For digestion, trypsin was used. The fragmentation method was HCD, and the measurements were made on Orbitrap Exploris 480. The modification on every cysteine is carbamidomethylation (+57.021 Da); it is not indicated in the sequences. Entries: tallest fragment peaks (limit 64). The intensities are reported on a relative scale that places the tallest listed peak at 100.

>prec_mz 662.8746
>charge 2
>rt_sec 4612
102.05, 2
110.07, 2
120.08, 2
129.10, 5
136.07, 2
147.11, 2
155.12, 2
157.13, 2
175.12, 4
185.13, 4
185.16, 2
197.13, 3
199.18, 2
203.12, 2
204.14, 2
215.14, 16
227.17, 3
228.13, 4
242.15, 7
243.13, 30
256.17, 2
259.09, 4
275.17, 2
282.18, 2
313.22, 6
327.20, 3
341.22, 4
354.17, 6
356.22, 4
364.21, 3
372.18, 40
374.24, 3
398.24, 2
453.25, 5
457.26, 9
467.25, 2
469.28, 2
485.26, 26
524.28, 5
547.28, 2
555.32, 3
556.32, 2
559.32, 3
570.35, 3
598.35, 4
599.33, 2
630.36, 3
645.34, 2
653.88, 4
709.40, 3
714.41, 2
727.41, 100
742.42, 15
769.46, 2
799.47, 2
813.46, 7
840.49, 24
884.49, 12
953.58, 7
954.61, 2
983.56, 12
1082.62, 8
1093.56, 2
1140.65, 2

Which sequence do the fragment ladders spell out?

With m/z 662.8746 and charge 2+, the precursor has a neutral mass of 1323.735 Da.

Take water plus a proton (19.018) as the start and read the y series from the C-terminus:
y1 147.11: +128.09 = K
y2 204.14: +57.03 = G
y3 275.17: +71.03 = A
y4 374.24: +99.07 = V
y6 559.32: +185.08 = tentatively A + N, or G + Q, order unknown
y7 630.36: +71.04 = A
y8 727.41: +97.05 = P
y9 840.49: +113.08 = L/I
y10 953.58: +113.09 = L/I
y11 1082.62: +129.04 = E
Taking the last y ion from MH+ leaves 242.12 = tentatively E + L/I, or K + N, order unknown

b ions, from the N-terminus, starting at a proton (1.007):
b2 243.13: +242.12 = tentatively E + L/I, or K + N, order unknown
b3 372.18: +129.05 = E
b4 485.26: +113.08 = L/I

So far the sequence reads <242.12>ELLPA<185.08>VAGK, with masses in place of the unread parts. Read L as L or I.

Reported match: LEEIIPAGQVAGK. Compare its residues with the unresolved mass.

242.12 Da is LE, whose residues add up to 242.127.
185.08 Da is GQ, whose residues add up to 185.080.
Whole peptide: calculated 1323.740 Da, measured 1323.735.

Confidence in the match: firm, 99%
Assignments:
  102.05 Imm-E
  129.10 y1-H2O+
  147.11 y1+
  199.18 internal II-CO
  204.14 y2+
  215.14 a2+
  227.17 internal II
  228.13 internal QV
  243.13 b2+
  259.09 internal EE
  275.17 y3+
  282.18 internal IPA
  356.22 internal EII
  364.21 y8++
  372.18 b3+
  374.24 y4+
  453.25 internal PAGQV
  457.26 a4+
  467.25 b4-H2O+
  485.26 b4+
  524.28 internal PAGQVA
  559.32 y6+
  630.36 y7+
  727.41 y8+
  840.49 y9+
  953.58 y10+
  1082.62 y11+